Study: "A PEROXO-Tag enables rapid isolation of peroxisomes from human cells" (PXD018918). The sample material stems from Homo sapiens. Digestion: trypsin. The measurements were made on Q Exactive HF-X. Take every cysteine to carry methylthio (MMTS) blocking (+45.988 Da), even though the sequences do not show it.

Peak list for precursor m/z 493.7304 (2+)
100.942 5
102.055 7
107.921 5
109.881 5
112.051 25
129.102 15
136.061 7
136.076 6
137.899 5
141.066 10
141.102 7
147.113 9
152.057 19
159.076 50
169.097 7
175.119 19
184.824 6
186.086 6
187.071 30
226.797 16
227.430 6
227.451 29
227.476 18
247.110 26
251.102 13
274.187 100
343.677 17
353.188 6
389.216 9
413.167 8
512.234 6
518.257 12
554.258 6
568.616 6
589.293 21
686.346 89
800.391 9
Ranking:
- DANPAEDVR (firm)
Modified residues: none | Molecular formula: C39H63N13O17 | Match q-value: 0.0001 | Source protein: tRNA (guanine(37)-N(1))-methyltransferase (TRMT5, Q32P41) | Location: 424-432 | Measured neutral mass: 985.446 Da | Order not fixed by the main ion series: D1-A2
Explained peaks:
y(2)	274.187
y(6)	686.346
a(2)	159.076
b(2)	187.071
y(5)	589.293
y(1)	175.119
y(6)^2	343.677
y(4)	518.257
y(7)	800.391
y(3)	389.216
internal PAED	413.167
internal PA	169.097
Imm-E	102.055
internal PA-28	141.102
internal PAEDV	512.234
internal AN	186.086